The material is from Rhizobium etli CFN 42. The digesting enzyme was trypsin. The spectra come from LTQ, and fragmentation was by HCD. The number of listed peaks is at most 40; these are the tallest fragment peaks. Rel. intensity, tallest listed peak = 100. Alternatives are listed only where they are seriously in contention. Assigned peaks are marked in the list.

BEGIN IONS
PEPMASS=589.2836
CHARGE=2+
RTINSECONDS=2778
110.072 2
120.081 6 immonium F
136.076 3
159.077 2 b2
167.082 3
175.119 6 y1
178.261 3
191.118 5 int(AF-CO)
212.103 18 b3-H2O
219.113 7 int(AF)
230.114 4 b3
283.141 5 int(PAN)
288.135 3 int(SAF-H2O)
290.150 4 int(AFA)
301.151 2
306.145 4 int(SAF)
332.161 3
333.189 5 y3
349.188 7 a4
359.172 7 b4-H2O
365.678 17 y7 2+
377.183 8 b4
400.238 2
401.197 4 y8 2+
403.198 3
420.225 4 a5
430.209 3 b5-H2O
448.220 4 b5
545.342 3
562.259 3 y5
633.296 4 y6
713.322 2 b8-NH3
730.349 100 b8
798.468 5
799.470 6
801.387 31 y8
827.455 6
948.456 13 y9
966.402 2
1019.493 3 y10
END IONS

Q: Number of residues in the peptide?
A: It contains 12 residues.

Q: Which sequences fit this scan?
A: ASAFAPANDASR
Confidence: 99%
Next best: none in contention